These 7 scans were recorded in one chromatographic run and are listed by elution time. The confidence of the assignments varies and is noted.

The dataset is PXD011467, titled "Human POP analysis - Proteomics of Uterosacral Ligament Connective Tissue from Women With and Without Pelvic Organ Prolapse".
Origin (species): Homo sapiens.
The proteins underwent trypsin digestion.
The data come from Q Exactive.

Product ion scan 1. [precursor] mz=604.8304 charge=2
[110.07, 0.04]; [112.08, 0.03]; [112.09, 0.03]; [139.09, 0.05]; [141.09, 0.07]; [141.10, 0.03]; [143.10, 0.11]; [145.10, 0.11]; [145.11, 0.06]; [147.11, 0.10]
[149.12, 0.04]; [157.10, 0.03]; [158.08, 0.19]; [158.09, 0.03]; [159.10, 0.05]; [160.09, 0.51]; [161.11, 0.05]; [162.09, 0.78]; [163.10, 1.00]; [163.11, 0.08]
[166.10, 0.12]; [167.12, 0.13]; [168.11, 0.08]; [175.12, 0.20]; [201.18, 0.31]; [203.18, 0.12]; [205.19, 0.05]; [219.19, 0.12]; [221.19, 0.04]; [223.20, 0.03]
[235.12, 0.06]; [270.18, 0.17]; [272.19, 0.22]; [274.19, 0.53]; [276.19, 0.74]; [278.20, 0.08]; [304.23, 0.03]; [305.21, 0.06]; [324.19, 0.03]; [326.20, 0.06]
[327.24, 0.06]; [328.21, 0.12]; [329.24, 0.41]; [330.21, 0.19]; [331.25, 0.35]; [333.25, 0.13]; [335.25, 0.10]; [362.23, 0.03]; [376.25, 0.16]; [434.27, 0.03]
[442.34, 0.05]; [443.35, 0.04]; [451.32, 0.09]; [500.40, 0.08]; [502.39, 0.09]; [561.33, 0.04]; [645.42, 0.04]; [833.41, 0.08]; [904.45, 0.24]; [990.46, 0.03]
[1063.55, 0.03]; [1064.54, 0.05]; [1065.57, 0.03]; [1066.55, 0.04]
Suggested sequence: no confident match

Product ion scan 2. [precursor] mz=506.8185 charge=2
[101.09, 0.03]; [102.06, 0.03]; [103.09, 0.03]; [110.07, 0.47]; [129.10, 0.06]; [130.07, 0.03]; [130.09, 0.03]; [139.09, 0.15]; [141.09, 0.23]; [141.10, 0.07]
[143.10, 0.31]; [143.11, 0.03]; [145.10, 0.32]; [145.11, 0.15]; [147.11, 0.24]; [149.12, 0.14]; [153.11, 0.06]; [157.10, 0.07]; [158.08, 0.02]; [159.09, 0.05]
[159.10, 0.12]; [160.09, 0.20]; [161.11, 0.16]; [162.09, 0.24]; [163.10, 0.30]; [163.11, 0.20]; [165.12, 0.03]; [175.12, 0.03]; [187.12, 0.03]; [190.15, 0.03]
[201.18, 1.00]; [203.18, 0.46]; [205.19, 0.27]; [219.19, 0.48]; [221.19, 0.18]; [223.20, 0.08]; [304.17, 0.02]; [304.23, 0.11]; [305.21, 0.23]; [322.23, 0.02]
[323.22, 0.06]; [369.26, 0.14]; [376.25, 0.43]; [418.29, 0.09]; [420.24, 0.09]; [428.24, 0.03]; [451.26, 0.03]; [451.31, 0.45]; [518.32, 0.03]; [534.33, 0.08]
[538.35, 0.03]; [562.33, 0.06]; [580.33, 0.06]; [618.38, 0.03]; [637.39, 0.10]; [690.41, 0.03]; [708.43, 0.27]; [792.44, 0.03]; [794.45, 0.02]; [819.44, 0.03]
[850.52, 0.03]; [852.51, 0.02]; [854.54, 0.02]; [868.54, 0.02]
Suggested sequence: none found

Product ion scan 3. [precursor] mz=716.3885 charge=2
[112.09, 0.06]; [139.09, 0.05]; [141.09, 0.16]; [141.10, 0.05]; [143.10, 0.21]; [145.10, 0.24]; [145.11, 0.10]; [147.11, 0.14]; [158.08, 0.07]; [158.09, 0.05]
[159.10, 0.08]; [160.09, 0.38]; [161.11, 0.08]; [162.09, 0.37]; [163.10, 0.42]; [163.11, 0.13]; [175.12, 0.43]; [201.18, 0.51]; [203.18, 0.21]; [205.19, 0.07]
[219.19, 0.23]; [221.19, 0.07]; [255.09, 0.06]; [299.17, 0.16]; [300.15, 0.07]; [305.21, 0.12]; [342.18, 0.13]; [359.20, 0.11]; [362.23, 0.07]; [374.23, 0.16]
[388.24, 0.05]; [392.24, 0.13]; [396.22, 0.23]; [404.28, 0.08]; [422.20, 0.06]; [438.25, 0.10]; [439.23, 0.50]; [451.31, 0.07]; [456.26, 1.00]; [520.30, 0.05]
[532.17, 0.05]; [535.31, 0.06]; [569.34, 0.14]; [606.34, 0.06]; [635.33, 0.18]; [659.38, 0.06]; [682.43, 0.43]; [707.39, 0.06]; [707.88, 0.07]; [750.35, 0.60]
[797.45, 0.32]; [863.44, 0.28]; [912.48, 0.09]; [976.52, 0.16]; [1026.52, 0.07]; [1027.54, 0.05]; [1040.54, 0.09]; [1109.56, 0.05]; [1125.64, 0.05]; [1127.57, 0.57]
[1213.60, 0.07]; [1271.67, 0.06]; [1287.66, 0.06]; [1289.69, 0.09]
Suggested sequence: [iTRAQ8plex]-SQDDIIPPSR, 99%
Interpreted peaks:
[112.09, 0.06] = imm R-NH3; [139.09, 0.05] = ?; [141.09, 0.16] = ?; [141.10, 0.05] = ?; [143.10, 0.21] = ?; [145.10, 0.24] = ?; [145.11, 0.10] = ?; [147.11, 0.14] = ?; [158.08, 0.07] = ?; [158.09, 0.05] = y1-NH3
[159.10, 0.08] = ?; [160.09, 0.38] = ?; [161.11, 0.08] = ?; [162.09, 0.37] = ?; [163.10, 0.42] = ?; [163.11, 0.13] = ?; [175.12, 0.43] = y1; [201.18, 0.51] = ?; [203.18, 0.21] = ?; [205.19, 0.07] = ?
[219.19, 0.23] = ?; [221.19, 0.07] = ?; [255.09, 0.06] = ?; [299.17, 0.16] = ?; [300.15, 0.07] = ?; [305.21, 0.12] = ?; [342.18, 0.13] = y3-NH3; [359.20, 0.11] = y3; [362.23, 0.07] = ?; [374.23, 0.16] = ?
[388.24, 0.05] = ?; [392.24, 0.13] = b1; [396.22, 0.23] = ?; [404.28, 0.08] = ?; [422.20, 0.06] = ?; [438.25, 0.10] = y4-H2O; [439.23, 0.50] = y4-NH3; [451.31, 0.07] = ?; [456.26, 1.00] = y4; [520.30, 0.05] = b2
[532.17, 0.05] = ?; [535.31, 0.06] = ?; [569.34, 0.14] = y5; [606.34, 0.06] = ?; [635.33, 0.18] = b3; [659.38, 0.06] = ?; [682.43, 0.43] = y6; [707.39, 0.06] = precursor-H2O++; [707.88, 0.07] = precursor-NH3++; [750.35, 0.60] = b4
[797.45, 0.32] = y7; [863.44, 0.28] = b5; [912.48, 0.09] = y8; [976.52, 0.16] = b6; [1026.52, 0.07] = ?; [1027.54, 0.05] = ?; [1040.54, 0.09] = y9; [1109.56, 0.05] = ?; [1125.64, 0.05] = ?; [1127.57, 0.57] = ?
[1213.60, 0.07] = ?; [1271.67, 0.06] = ?; [1287.66, 0.06] = ?; [1289.69, 0.09] = ?

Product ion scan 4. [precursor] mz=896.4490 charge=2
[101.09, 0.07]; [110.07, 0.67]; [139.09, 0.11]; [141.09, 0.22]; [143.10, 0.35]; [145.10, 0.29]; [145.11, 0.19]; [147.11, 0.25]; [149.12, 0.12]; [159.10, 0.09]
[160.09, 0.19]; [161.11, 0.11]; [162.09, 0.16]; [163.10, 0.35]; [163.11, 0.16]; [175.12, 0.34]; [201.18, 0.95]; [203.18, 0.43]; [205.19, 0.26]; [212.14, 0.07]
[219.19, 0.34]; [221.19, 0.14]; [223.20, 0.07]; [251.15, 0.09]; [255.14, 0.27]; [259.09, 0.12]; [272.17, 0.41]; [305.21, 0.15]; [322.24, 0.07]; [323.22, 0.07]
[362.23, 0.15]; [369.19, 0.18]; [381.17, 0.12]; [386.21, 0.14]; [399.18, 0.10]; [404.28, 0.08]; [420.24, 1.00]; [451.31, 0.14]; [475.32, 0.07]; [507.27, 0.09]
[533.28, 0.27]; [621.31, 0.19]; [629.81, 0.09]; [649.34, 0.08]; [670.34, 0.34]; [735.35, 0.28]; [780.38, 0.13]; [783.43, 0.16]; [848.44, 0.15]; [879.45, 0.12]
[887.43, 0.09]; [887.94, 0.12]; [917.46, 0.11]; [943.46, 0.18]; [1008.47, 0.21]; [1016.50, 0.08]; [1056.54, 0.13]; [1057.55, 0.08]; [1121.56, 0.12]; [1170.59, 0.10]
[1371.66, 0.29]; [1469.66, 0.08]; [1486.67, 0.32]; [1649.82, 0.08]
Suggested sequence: unassigned

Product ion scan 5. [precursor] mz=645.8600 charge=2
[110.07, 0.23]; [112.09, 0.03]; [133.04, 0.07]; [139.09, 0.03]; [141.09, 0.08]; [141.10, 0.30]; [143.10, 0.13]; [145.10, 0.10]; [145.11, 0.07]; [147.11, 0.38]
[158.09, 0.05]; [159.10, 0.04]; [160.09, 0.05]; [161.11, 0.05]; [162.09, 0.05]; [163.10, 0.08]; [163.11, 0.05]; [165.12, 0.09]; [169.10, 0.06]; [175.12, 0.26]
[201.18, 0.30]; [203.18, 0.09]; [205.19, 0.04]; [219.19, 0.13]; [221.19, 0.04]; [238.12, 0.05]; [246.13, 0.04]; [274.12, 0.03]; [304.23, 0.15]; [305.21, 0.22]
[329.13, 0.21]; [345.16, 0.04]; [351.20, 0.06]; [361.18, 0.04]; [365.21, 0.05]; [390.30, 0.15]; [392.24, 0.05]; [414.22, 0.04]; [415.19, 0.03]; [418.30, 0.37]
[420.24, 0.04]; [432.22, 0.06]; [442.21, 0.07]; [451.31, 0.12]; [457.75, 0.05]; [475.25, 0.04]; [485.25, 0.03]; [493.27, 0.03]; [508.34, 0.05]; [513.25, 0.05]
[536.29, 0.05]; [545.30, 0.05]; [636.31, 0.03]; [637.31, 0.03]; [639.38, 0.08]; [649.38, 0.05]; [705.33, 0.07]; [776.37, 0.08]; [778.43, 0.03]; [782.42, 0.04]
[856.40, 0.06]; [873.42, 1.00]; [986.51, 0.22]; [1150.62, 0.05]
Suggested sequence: [iTRAQ8plex]-IPAC[Carbamidomethyl]IAGER, 99%
Interpreted peaks:
[110.07, 0.23] = ?; [112.09, 0.03] = imm R-NH3; [133.04, 0.07] = imm C(cam); [139.09, 0.03] = ?; [141.09, 0.08] = ?; [141.10, 0.30] = ?; [143.10, 0.13] = ?; [145.10, 0.10] = ?; [145.11, 0.07] = ?; [147.11, 0.38] = ?
[158.09, 0.05] = y1-NH3; [159.10, 0.04] = ?; [160.09, 0.05] = ?; [161.11, 0.05] = ?; [162.09, 0.05] = ?; [163.10, 0.08] = ?; [163.11, 0.05] = ?; [165.12, 0.09] = ?; [169.10, 0.06] = ?; [175.12, 0.26] = y1
[201.18, 0.30] = ?; [203.18, 0.09] = ?; [205.19, 0.04] = ?; [219.19, 0.13] = ?; [221.19, 0.04] = ?; [238.12, 0.05] = ?; [246.13, 0.04] = ?; [274.12, 0.03] = ?; [304.23, 0.15] = ?; [305.21, 0.22] = intact tag
[329.13, 0.21] = internal PAC[Carbamidomethyl]; [345.16, 0.04] = internal AC[Carbamidomethyl]I; [351.20, 0.06] = ?; [361.18, 0.04] = y3; [365.21, 0.05] = ?; [390.30, 0.15] = a1; [392.24, 0.05] = ?; [414.22, 0.04] = ?; [415.19, 0.03] = y4-NH3; [418.30, 0.37] = b1
[420.24, 0.04] = ?; [432.22, 0.06] = y4; [442.21, 0.07] = internal PAC[Carbamidomethyl]I; [451.31, 0.12] = ?; [457.75, 0.05] = ?; [475.25, 0.04] = ?; [485.25, 0.03] = ?; [493.27, 0.03] = ?; [508.34, 0.05] = ?; [513.25, 0.05] = internal PAC[Carbamidomethyl]IA
[536.29, 0.05] = ?; [545.30, 0.05] = y5; [636.31, 0.03] = ?; [637.31, 0.03] = ?; [639.38, 0.08] = ?; [649.38, 0.05] = ?; [705.33, 0.07] = y6; [776.37, 0.08] = y7; [778.43, 0.03] = ?; [782.42, 0.04] = ?
[856.40, 0.06] = y8-NH3; [873.42, 1.00] = y8; [986.51, 0.22] = ?; [1150.62, 0.05] = ?

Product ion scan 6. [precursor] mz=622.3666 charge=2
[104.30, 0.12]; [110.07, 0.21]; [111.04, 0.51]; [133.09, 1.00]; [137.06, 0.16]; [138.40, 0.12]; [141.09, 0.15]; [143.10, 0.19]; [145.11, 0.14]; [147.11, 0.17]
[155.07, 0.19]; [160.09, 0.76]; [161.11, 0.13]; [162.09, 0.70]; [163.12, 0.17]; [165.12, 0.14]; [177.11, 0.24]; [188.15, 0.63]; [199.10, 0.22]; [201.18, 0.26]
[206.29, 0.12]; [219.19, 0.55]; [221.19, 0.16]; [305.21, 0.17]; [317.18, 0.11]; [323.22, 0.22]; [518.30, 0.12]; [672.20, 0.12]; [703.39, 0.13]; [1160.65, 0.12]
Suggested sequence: unidentified

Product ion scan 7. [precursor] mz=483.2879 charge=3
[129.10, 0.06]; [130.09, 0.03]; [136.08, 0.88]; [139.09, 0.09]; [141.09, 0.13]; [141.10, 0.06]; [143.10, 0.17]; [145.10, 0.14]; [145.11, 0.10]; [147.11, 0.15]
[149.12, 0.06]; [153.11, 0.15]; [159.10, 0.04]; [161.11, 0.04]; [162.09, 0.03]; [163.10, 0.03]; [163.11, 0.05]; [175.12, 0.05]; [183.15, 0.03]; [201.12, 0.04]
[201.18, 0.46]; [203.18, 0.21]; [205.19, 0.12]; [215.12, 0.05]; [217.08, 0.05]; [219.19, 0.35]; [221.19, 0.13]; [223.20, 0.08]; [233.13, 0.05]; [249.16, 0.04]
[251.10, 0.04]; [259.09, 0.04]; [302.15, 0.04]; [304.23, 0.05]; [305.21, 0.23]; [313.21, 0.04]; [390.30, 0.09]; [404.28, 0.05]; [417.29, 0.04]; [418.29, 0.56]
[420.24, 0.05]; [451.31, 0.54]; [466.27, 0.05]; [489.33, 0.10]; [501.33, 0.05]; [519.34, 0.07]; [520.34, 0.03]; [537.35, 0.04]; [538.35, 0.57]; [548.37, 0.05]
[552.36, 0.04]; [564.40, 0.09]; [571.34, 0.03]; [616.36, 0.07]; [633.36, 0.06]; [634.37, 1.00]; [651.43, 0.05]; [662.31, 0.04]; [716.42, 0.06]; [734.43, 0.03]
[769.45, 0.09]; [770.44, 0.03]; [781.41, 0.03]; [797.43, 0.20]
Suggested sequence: [iTRAQ8plex]-LTDYISK[iTRAQ8plex], 99%
Interpreted peaks:
[129.10, 0.06] = ?; [130.09, 0.03] = ?; [136.08, 0.88] = imm Y; [139.09, 0.09] = ?; [141.09, 0.13] = ?; [141.10, 0.06] = ?; [143.10, 0.17] = ?; [145.10, 0.14] = ?; [145.11, 0.10] = ?; [147.11, 0.15] = ?
[149.12, 0.06] = ?; [153.11, 0.15] = ?; [159.10, 0.04] = ?; [161.11, 0.04] = ?; [162.09, 0.03] = ?; [163.10, 0.03] = ?; [163.11, 0.05] = ?; [175.12, 0.05] = ?; [183.15, 0.03] = ?; [201.12, 0.04] = internal IS
[201.18, 0.46] = ?; [203.18, 0.21] = ?; [205.19, 0.12] = ?; [215.12, 0.05] = ?; [217.08, 0.05] = internal TD; [219.19, 0.35] = ?; [221.19, 0.13] = ?; [223.20, 0.08] = ?; [233.13, 0.05] = ?; [249.16, 0.04] = ?
[251.10, 0.04] = ?; [259.09, 0.04] = ?; [302.15, 0.04] = ?; [304.23, 0.05] = ?; [305.21, 0.23] = intact tag; [313.21, 0.04] = ?; [390.30, 0.09] = a1; [404.28, 0.05] = ?; [417.29, 0.04] = ?; [418.29, 0.56] = b1
[420.24, 0.05] = ?; [451.31, 0.54] = y1; [466.27, 0.05] = ?; [489.33, 0.10] = ?; [501.33, 0.05] = b2-H2O; [519.34, 0.07] = b2; [520.34, 0.03] = y2-H2O; [537.35, 0.04] = ?; [538.35, 0.57] = y2; [548.37, 0.05] = ?
[552.36, 0.04] = ?; [564.40, 0.09] = ?; [571.34, 0.03] = ?; [616.36, 0.07] = b3-H2O; [633.36, 0.06] = ?; [634.37, 1.00] = b3; [651.43, 0.05] = y3; [662.31, 0.04] = ?; [716.42, 0.06] = ?; [734.43, 0.03] = ?
[769.45, 0.09] = ?; [770.44, 0.03] = ?; [781.41, 0.03] = ?; [797.43, 0.20] = b4